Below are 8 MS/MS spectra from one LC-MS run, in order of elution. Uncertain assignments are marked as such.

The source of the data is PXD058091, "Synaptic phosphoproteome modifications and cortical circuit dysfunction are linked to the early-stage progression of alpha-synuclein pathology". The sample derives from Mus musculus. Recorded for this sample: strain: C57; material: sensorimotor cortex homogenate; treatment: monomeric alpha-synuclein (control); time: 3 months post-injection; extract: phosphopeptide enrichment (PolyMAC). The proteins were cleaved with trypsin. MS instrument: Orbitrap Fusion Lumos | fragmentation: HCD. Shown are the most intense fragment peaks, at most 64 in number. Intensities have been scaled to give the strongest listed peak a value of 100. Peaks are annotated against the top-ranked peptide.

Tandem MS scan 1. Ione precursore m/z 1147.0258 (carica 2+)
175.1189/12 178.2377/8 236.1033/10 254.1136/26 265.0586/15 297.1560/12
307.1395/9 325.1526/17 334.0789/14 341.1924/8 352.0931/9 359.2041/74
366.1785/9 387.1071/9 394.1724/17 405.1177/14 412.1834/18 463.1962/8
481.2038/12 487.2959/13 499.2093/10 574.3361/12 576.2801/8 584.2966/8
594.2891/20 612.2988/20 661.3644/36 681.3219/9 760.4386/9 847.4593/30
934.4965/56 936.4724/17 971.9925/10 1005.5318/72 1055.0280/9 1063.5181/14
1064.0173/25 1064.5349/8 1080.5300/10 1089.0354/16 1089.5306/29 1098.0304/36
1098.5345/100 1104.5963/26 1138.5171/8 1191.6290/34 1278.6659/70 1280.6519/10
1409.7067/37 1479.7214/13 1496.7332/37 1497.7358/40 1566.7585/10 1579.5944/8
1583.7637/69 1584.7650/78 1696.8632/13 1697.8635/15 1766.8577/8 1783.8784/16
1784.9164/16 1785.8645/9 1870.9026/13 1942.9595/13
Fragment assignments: y1 +R = 175.1189 | y3 +PS = 359.2041 | y4 +K = 487.2959 | y5 +S = 574.3361 | y6 +S = 661.3644 | y7 +V = 760.4386 | y8 +S = 847.4593 | y9 +S = 934.4965 | y10 +A = 1005.5318 | y11 +V = 1104.5963 | y12 +S = 1191.6290 | y13 +S = 1278.6659 | y14 +M = 1409.7067 | y15 +S = 1496.7332 | y16 +S = 1583.7637 | y17 +L = 1696.8632 | y18 +S = 1783.8784 | y19 +S = 1870.9026 | y22(2+) +PSA = 1063.5181 | b2 +S[Phospho]P = 265.0586 | b3 +S = 352.0931 | y3-H2O = 341.1924 | y15-NH3 = 1479.7214 | y16-NH3 = 1566.7585 | y18-NH3 = 1766.8577 | y22-NH3(2+) = 1055.0280 | b3-H3PO4 = 254.1136 | b3-H2O = 334.0789 | b4-H3PO4 = 325.1526 | b4-H2O = 405.1177 | b5-H3PO4 = 412.1834 | b6-H3PO4 = 499.2093 | b7-H3PO4 = 612.2988 | precursor-H3PO4(2+) = 1098.0304 | precursor-NH3(2+) = 1138.5171 | y22(2+) iso1 = 1064.0173 | y15 iso1 = 1497.7358 | y16 iso1 = 1584.7650 | y17 iso1 = 1697.8635
Candidate peptides:
#1 S[Phospho]PSASSLSSMSSVASSVSSKPSR [fairly confident]

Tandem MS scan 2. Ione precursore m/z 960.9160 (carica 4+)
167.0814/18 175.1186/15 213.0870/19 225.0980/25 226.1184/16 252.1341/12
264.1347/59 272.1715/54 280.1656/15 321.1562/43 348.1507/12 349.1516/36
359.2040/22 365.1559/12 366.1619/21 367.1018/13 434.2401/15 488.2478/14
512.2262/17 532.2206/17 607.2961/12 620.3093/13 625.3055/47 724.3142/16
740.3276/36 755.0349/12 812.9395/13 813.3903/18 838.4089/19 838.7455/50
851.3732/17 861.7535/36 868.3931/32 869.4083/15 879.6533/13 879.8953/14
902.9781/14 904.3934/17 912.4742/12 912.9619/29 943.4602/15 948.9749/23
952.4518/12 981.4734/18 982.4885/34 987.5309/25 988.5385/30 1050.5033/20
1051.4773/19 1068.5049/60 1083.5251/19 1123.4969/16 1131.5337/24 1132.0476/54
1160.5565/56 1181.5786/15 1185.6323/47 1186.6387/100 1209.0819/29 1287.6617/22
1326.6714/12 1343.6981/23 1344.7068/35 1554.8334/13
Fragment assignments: y1 +R = 175.1186 | y2 +P = 272.1715 | y3 +S = 359.2040 | y4 +E = 488.2478 | y5 +H = 625.3055 | y6 +D = 740.3276 | y7 +Q = 868.3931 | y8 +L = 981.4734 | y9 +S = 1068.5049 | y10 +L = 1181.5786 | b3 +MPH = 366.1619 | y5-H2O = 607.2961 | y9-H2O = 1050.5033 | b3-H2O = 348.1507
Candidate peptides:
#1 MPHSAS[Phospho]FPDVDTTSNYHAQDYGSALSLQDHESPR [tentative]
#2 MPHS[Phospho]ASFPDVDTTSNYHAQDYGSALSLQDHESPR [doubtful]

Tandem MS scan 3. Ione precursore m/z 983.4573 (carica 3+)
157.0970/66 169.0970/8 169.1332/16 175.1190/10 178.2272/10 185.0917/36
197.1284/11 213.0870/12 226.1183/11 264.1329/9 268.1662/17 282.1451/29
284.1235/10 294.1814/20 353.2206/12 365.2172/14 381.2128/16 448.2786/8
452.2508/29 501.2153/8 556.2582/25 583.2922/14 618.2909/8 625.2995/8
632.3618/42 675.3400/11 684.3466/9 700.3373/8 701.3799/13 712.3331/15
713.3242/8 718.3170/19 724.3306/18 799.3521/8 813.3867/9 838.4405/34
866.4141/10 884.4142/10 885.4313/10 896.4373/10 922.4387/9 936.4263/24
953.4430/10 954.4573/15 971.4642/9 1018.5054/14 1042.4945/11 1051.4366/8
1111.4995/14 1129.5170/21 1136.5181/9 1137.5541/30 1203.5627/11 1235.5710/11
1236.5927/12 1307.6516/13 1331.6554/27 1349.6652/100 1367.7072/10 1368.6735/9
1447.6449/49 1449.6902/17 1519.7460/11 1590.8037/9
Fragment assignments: y4 = 448.2786 | y6 +PS = 632.3618 | y7 +S[Phospho] = 799.3521 | y8 +H = 936.4263 | y9 +D = 1051.4366 | y11 +AL = 1235.5710 | y11(2+) = 618.2909 | y13 +PD = 1447.6449 | y13(2+) = 724.3306 | b2 +SP = 185.0917 | b3 +P = 282.1451 | b4 +V = 381.2128 | b5 +A = 452.2508 | b6 +M = 583.2922 | b7 +E = 712.3331 | b8 +T = 813.3867 | b9 +A = 884.4142 | b10 +S = 971.4642 | b12 +TG = 1129.5170 | y7-H3PO4 = 701.3799 | y8-H3PO4 = 838.4405 | y13-H3PO4 = 1349.6652 | y13-H3PO4(2+) = 675.3400 | y16-H3PO4 = 1590.8037 | b3-H2O = 264.1329 | b9-H2O = 866.4141 | b10-H2O = 953.4430 | b12-H2O = 1111.4995 | a2 = 157.0970 | a4 = 353.2206 | int. PV-CO = 169.1332 | int. PV = 197.1284 | int. PD = 213.0870 | int. PVA = 268.1662 | int. PDA = 284.1235 | int. PPV = 294.1814 | int. PPVA = 365.2172 | int. PPVAME = 625.2995
Candidate peptides:
#1 SPPVAMETASTGMAAVPDALDHS[Phospho]PSSTLK [confident]

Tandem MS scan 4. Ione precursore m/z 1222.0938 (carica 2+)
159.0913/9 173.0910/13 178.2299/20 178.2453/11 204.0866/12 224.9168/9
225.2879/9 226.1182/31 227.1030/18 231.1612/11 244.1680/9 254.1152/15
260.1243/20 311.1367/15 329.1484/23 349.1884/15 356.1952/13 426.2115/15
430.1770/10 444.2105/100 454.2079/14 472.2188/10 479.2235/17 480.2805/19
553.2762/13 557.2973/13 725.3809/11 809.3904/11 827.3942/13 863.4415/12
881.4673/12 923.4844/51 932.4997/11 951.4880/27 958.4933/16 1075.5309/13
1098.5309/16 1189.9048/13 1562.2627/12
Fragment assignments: y2 +GP = 173.0910 | y3 +S = 260.1243 | y5 +PS = 444.2105 | y6 +L = 557.2973 | y10 = 923.4844 | b4 = 472.2188 | b7 +VQQ = 827.3942 | y4-H2O = 329.1484 | b4-H2O = 454.2079 | b5-H2O = 553.2762 | b7-H2O = 809.3904 | int. VQQ = 356.1952 | int. PPATL = 480.2805 | immonium W = 159.0913
Candidate peptides:
#1 EVGWVQQVPNTTT[Phospho]PPATLPSSGP [tentative]
#2 EVGWVQQVPNT[Phospho]TTPPATLPSSGP [doubtful]
#3 EVGWVQQVPNTT[Phospho]TPPATLPSSGP [doubtful]

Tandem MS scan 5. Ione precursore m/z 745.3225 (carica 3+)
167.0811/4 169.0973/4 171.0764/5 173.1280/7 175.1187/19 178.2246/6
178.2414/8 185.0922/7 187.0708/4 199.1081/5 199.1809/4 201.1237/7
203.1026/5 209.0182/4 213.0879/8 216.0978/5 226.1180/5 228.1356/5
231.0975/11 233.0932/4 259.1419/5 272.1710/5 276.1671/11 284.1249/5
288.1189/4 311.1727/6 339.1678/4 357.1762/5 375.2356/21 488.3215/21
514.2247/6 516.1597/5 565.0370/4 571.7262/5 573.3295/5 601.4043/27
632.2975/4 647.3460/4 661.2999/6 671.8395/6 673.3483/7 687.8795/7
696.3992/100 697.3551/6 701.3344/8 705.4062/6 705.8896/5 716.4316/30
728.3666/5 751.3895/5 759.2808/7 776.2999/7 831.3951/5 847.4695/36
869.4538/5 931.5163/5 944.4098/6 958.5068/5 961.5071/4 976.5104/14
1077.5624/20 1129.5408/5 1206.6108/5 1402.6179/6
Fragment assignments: y1 +R = 175.1187 | y2 +T = 276.1671 | y3 +V = 375.2356 | y4 +L = 488.3215 | y5 +L = 601.4043 | y6 +D = 716.4316 | y7 +M = 847.4695 | y8 +E = 976.5104 | y9 +T = 1077.5624 | y10 +E = 1206.6108 | b2 +QS = 216.0978 | y2-NH3 = 259.1419 | y8-H2O = 958.5068 | y12-H2O(2+) = 671.8395 | b3-H2O = 311.1727 | b7-H3PO4 = 776.2999 | int. PGE = 284.1249 | int. GET = 288.1189
Candidate peptides:
#1 QSLNS[Phospho]PS[Phospho]PGETEMDLLVTR [fairly confident]

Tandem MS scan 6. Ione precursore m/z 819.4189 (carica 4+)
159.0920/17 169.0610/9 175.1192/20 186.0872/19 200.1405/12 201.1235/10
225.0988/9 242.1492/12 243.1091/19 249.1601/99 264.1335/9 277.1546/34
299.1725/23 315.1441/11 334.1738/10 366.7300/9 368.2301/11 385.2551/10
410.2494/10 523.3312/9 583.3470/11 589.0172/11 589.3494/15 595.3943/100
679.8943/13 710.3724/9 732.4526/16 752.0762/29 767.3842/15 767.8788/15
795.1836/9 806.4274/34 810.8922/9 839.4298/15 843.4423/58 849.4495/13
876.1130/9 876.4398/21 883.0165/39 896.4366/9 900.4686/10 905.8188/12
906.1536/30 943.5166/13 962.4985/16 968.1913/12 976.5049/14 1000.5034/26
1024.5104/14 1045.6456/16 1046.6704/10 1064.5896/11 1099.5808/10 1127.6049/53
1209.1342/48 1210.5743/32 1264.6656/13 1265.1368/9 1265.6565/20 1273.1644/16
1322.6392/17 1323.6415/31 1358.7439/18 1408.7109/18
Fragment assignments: y1 +R = 175.1192 | y3 +PL = 385.2551 | y5 +PL = 595.3943 | y6 +H = 732.4526 | y6(2+) = 366.7300 | y7(2+) +S = 410.2494 | y9 +LL = 1045.6456 | y9(2+) = 523.3312 | y12(2+) +PTD = 679.8943 | y15(2+) +LRH = 883.0165 | y15(3+) = 589.0172 | y18(2+) +FTD = 1064.5896 | b2 +YL = 277.1546 | b3 +G = 334.1738 | y3-NH3 = 368.2301 | y20-H3PO4(2+) = 1127.6049 | y21-H3PO4(2+) = 1209.1342 | y22-H3PO4(2+) = 1273.1644 | a2 = 249.1601 | int. GQ = 186.0872 | int. LS = 201.1235 | int. SH = 225.0988 | int. LQ = 242.1492 | int. GQG = 243.1091 | int. LGQ = 299.1725 | y15(3+) iso1 = 589.3494
Candidate peptides:
#1 YLGQGLQYGS[Phospho]FTDLRHPTDLLSHPLPLR [fairly confident]

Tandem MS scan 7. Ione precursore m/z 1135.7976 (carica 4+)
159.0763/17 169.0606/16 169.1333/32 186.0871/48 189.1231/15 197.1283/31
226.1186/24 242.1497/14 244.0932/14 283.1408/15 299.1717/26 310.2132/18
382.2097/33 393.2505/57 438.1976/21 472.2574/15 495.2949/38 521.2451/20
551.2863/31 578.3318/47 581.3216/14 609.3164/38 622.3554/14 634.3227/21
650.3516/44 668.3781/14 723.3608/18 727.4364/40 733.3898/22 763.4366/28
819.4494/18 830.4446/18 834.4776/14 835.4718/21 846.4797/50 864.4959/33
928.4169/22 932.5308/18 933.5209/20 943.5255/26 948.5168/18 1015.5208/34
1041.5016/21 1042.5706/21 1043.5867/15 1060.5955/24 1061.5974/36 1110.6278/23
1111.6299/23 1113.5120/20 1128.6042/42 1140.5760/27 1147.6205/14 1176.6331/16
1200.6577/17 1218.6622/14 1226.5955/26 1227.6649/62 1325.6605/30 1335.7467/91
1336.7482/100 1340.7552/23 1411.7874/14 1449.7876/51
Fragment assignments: y2 +AV = 189.1231 | y7 = 727.4364 | y8 +H = 864.4959 | y10 +FV = 1110.6278 | y12 +PQ = 1335.7467 | y12(2+) = 668.3781 | y13 +N = 1449.7876 | b2 +GQ = 186.0871 | b3 +P = 283.1408 | b4 +V = 382.2097 | b5 +L = 495.2949 | b10 = 1113.5120 | b11 +L = 1226.5955 | b12 +V = 1325.6605 | y8-H2O = 846.4797 | b2-NH3 = 169.0606 | b6-H3PO4 = 578.3318 | b10-H3PO4 = 1015.5208 | b11-H3PO4 = 1128.6042 | b12-H3PO4 = 1227.6649 | b13-H3PO4 = 1340.7552 | b14-H3PO4 = 1411.7874 | int. SA = 159.0763 | int. PV-CO = 169.1333 | int. PV = 197.1283 | int. QP = 226.1186 | int. QL = 242.1497 | int. DQ = 244.0932 | int. IAN = 299.1717 | int. PVL = 310.2132 | int. PPDQ = 438.1976 | int. PQFV = 472.2574 | int. PPDQL = 551.2863 | int. PQFVH = 609.3164 | int. PPDQLV = 650.3516 | y10 iso1 = 1111.6299 | y12 iso1 = 1336.7482
Candidate peptides:
#1 GQPVLT[Phospho]PPDQLVIANIDQSDFEGFS[Phospho]YVNPQFVHPILQSAV [tentative]
#2 GQPVLT[Phospho]PPDQLVIANIDQS[Phospho]DFEGFSYVNPQFVHPILQSAV [doubtful]
#3 GQPVLT[Phospho]PPDQLVIANIDQSDFEGFSY[Phospho]VNPQFVHPILQSAV [doubtful]

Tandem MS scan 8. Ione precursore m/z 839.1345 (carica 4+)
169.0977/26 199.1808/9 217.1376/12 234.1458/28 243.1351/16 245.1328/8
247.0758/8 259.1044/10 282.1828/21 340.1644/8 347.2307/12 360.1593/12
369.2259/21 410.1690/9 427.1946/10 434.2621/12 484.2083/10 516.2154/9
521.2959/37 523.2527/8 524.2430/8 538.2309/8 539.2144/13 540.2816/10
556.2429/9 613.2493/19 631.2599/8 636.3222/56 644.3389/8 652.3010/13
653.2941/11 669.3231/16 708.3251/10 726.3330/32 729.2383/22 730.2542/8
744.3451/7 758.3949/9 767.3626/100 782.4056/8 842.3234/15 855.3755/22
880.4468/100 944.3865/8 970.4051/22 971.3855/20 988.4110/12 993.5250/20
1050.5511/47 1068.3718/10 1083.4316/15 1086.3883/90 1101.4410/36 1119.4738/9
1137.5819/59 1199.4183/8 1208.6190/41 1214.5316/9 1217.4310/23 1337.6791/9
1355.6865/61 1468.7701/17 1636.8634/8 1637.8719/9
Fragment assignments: y2 +SK = 234.1458 | y3 +I = 347.2307 | y4 +S = 434.2621 | y5 +S = 521.2959 | y6 +D = 636.3222 | y7 +M = 767.3626 | y8 +I = 880.4468 | y9 +I = 993.5250 | y10 +G = 1050.5511 | y11 +S = 1137.5819 | y12 +A = 1208.6190 | y13 +F = 1355.6865 | y14 +I = 1468.7701 | y16 +PA = 1636.8634 | b6 = 729.2383 | b7 +L = 842.3234 | b9 +ED = 1086.3883 | b10 +M = 1217.4310 | y13-H2O = 1337.6791 | b6-H3PO4 = 631.2599 | b7-H3PO4 = 744.3451 | b9-H3PO4 = 988.4110 | b9-H2O = 1068.3718 | b10-H2O = 1199.4183 | int. PA = 169.0977 | int. ML-CO = 217.1376 | int. EL = 243.1351 | int. ML = 245.1328 | int. DM = 247.0758 | int. SGN = 259.1044 | int. PAI = 282.1828 | int. GNPA = 340.1644 | int. DML = 360.1593 | y16 iso1 = 1637.8719
Candidate peptides:
#1 TTTS[Phospho]EELEDMLESGNPAIFASGIIMDSSISK [tentative]
#2 TT[Phospho]TSEELEDMLESGNPAIFASGIIMDSSISK [doubtful]
#3 TTT[Phospho]SEELEDMLESGNPAIFASGIIMDSSISK [doubtful]
#4 T[Phospho]TTSEELEDMLESGNPAIFASGIIMDSSISK [doubtful]